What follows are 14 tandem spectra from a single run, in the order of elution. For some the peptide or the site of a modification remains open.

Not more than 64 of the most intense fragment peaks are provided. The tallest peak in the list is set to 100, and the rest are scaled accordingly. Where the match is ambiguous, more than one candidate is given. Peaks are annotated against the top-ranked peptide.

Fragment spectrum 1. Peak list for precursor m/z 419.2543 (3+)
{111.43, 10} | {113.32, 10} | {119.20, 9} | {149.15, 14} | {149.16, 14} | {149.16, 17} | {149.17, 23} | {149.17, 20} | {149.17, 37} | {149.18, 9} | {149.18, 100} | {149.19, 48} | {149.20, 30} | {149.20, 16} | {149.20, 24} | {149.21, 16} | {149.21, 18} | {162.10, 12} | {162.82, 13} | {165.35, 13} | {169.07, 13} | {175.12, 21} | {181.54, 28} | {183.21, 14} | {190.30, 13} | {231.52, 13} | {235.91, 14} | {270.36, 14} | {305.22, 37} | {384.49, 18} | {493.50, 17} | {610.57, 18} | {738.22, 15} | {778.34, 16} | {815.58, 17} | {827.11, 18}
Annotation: no ion series assigned
Best candidate: no confident match
Neutral mass: 1254.741 Da

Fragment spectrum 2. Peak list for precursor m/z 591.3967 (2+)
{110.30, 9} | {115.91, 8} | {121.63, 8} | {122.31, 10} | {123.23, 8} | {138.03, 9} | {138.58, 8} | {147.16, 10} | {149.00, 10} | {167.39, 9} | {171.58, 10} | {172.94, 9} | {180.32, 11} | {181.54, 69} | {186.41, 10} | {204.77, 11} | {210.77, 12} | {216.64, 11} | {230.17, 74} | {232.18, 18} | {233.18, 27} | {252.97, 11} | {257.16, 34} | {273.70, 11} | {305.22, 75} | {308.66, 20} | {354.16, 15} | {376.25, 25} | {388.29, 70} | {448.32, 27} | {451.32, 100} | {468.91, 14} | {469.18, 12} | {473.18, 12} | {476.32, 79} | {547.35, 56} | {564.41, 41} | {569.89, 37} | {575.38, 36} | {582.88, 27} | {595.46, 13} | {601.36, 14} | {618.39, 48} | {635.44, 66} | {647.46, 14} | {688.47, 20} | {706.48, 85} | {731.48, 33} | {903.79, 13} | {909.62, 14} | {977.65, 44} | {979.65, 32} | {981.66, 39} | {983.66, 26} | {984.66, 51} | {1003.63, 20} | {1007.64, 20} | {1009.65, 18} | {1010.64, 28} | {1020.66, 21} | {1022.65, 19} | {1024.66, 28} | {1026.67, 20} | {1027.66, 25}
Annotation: no ion series assigned
Best candidate: no reliable match
Neutral mass: 1180.779 Da

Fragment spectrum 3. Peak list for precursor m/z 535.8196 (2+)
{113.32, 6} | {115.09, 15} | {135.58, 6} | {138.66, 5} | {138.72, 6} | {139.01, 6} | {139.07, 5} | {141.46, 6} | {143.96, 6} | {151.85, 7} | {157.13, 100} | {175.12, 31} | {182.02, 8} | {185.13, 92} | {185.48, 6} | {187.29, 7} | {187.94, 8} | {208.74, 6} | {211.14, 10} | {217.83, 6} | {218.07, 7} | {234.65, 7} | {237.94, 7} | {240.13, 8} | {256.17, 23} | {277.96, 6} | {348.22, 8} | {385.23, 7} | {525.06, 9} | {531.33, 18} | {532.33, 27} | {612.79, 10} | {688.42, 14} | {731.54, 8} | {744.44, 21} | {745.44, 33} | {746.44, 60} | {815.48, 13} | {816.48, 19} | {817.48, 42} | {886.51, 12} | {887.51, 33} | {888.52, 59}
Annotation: no ion series assigned
Best candidate: not identified
Neutral mass: 1069.625 Da

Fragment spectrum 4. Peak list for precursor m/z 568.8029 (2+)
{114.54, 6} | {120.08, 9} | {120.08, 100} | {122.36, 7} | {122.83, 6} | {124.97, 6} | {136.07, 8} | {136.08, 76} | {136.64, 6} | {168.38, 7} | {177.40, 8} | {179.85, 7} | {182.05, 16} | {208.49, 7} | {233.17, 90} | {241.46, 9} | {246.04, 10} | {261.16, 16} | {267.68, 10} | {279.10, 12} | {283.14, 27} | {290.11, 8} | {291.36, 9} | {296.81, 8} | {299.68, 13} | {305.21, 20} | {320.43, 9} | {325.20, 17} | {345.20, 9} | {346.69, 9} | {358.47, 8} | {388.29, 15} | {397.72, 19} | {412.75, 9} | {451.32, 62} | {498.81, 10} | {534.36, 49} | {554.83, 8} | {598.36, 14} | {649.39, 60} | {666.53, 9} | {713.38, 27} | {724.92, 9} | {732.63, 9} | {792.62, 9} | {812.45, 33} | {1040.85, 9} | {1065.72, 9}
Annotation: no ion series assigned
Best candidate: none found
Neutral mass: 1135.591 Da

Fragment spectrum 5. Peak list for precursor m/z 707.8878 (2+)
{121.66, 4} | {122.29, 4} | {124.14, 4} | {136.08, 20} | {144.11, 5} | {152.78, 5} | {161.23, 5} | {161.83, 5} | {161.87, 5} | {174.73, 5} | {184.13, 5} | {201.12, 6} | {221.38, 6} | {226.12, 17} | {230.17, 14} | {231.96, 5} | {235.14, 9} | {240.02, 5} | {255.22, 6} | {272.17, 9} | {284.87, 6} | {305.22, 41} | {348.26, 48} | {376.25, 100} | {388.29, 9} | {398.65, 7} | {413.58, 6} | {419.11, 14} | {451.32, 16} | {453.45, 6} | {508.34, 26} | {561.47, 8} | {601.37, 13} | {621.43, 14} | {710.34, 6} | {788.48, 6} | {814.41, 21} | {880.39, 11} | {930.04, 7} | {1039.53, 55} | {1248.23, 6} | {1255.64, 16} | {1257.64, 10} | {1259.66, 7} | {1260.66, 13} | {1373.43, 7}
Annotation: no ion series assigned
Best candidate: none found
Neutral mass: 1413.761 Da

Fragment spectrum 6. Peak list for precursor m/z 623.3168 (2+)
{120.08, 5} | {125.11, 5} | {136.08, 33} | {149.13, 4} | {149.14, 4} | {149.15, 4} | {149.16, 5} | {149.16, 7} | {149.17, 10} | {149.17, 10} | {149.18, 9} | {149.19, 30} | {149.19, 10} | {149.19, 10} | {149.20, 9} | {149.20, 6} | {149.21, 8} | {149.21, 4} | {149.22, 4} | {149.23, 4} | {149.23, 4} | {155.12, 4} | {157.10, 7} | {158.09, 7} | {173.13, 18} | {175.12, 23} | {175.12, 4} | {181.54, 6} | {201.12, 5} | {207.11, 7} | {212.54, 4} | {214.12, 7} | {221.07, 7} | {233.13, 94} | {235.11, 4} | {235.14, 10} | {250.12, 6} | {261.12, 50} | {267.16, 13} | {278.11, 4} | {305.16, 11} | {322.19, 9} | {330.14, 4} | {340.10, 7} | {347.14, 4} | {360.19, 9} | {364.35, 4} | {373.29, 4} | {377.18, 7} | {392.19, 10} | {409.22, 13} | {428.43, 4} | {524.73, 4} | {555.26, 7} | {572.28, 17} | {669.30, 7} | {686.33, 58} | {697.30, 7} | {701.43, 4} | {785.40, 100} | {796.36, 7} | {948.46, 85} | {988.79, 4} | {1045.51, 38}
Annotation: no ion series assigned
Best candidate: unknown
Neutral mass: 1244.619 Da

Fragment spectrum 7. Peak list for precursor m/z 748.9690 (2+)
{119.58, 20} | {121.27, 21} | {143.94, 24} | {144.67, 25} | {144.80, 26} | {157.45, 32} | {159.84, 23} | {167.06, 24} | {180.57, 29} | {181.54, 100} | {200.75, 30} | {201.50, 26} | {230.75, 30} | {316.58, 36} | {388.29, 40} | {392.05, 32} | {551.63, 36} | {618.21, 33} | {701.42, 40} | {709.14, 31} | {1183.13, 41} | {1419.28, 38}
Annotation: no ion series assigned
Best candidate: not identified
Neutral mass: 1495.923 Da

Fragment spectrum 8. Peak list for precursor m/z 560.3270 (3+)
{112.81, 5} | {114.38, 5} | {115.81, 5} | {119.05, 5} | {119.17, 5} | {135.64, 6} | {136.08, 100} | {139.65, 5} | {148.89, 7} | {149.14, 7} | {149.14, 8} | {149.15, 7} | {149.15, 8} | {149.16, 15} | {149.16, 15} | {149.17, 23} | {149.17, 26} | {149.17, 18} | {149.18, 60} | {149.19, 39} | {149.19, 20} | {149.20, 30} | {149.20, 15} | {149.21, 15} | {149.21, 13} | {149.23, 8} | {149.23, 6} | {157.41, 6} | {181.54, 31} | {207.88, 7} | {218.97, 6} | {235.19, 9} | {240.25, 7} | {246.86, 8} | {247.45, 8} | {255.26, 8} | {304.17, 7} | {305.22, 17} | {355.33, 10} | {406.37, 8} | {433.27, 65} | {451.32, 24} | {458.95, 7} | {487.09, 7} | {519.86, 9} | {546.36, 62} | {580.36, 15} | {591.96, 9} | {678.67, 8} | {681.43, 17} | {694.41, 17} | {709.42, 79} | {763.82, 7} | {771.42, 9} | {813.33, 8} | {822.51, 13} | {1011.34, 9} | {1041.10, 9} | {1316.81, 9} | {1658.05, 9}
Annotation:
ion	m/z
y1	451.32
y2	580.36
y3	694.41
b1	433.27
b2	546.36
b3	709.42
b4	822.51
a3	681.43
imm(Y)	136.08
whole tag	305.22
Best candidate: [TMTpro]-QIYIYNEK[TMTpro] - good, 95%
Precursor error: +0.3 ppm | From protein: Nuclear pore complex protein Nup93 (Nup93, Q8BJ71) | Neutral mass: 1677.959 Da

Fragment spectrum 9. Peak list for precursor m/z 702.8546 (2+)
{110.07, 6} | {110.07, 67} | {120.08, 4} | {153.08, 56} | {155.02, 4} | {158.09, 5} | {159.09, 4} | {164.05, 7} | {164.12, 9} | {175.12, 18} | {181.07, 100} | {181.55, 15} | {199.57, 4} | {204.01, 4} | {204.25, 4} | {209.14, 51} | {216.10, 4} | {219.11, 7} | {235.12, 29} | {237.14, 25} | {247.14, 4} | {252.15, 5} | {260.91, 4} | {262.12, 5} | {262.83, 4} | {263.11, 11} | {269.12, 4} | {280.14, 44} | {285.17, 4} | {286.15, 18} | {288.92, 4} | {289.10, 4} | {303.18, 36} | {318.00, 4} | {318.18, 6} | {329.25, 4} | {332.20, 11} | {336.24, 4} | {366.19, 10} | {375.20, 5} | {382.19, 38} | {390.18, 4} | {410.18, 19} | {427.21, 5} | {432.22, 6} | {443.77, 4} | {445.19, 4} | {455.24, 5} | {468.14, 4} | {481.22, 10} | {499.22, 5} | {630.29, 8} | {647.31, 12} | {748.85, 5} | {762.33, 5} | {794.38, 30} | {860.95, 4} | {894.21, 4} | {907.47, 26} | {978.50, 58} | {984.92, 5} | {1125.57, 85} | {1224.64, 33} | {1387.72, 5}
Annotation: no ion series assigned
Best candidate: none found
Neutral mass: 1403.695 Da

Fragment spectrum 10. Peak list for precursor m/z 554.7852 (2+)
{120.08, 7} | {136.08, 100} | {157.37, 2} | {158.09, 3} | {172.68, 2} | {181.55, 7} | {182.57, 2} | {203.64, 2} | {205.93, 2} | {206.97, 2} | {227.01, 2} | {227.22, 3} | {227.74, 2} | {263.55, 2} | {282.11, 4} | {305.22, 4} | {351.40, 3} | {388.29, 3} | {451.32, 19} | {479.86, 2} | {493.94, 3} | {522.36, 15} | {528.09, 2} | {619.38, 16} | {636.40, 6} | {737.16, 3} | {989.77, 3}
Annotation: no ion series assigned
Best candidate: not identified
Neutral mass: 1107.556 Da

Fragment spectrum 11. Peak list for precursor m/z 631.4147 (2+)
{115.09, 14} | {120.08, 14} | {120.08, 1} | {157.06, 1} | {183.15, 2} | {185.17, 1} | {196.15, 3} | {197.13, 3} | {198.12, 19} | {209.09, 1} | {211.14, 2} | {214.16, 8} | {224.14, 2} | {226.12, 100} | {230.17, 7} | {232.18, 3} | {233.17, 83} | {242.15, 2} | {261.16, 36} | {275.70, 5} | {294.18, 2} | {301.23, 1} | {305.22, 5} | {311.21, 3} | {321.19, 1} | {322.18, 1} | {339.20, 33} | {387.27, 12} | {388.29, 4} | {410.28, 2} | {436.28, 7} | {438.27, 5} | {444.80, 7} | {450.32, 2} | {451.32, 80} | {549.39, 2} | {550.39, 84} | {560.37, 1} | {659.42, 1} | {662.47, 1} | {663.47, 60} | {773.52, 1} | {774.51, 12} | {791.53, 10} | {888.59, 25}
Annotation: no ion series assigned
Best candidate: unassigned
Neutral mass: 1260.815 Da

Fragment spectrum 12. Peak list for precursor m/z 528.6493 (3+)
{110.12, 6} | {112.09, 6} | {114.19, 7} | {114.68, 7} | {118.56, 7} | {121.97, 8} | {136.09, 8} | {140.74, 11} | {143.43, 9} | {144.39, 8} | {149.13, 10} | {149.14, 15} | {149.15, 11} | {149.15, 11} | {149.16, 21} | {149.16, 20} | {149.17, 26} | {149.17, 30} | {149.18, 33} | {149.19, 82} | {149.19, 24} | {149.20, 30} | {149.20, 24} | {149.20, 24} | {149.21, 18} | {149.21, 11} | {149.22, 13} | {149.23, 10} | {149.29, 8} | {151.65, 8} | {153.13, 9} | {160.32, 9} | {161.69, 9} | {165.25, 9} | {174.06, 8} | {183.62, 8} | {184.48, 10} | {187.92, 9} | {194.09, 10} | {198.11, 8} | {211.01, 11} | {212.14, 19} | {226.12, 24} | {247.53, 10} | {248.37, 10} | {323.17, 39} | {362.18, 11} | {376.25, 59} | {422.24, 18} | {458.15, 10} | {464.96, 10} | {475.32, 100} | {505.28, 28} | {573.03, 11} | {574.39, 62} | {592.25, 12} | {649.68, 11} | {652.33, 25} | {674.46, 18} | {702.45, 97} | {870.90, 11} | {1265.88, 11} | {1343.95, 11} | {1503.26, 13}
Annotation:
ion	m/z
b1	376.25
b2	475.32
b3	574.39
b4	702.45
a4	674.46
int. QPP	323.17
int. VQPP	422.24
int. PPQVTE	652.33
Best candidate: [TMTpro]-AVVQPPQVTEVL - tentative, 40%
Neutral mass: 1582.926 Da

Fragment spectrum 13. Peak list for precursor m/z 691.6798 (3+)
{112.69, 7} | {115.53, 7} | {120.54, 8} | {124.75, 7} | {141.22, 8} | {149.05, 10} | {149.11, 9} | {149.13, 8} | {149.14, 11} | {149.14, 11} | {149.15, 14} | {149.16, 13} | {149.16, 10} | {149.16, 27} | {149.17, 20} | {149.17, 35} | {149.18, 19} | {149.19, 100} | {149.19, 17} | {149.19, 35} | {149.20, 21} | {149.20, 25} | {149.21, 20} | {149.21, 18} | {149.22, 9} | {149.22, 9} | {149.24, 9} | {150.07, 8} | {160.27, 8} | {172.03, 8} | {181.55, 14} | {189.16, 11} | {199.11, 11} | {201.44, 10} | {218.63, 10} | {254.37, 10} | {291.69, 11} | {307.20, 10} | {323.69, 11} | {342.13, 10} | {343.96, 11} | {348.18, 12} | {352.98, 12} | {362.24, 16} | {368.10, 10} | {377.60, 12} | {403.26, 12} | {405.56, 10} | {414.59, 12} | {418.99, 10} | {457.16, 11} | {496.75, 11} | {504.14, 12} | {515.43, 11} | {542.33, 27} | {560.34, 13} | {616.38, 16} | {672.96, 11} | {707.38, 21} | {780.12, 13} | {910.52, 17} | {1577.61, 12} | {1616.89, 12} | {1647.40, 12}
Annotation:
ion	m/z
y5	616.38
y7	910.52
b1	362.24
b3	560.34
b4	707.38
b3-18	542.33
Best candidate: [TMTpro]-GPTM[Oxidation]PDEDFFSLIQR - tentative, 60%
Neutral mass: 2072.018 Da

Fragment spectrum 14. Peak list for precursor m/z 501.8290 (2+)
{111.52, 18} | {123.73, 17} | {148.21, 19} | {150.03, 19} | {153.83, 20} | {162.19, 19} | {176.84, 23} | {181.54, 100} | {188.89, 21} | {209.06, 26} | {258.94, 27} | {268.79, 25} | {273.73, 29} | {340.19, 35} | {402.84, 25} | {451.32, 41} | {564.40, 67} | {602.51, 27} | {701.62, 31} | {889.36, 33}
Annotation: no ion series assigned
Best candidate: unknown
Neutral mass: 1001.643 Da

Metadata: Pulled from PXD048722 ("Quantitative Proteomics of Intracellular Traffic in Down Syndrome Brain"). The sample was taken from Mus musculus. The study asks whether chronic fluoxetine treatment in young adulthood changes the synaptic proteome of the cerebral cortex in the Ts65Dn Down syndrome mouse model compared with euploid littermates. Male trisomic and euploid mice received fluoxetine or water from 28 to 88 days of age (4 per group), and synaptic fractions were compared by multiplexed quantitative proteomics. The sample: strain: Ts65Dn x B6C3F1 offspring; material: cerebral cortex synaptic fraction; extract: Triton-insoluble synaptic fraction. The peptides come from proteins digested with trypsin. Instrument: Orbitrap Fusion.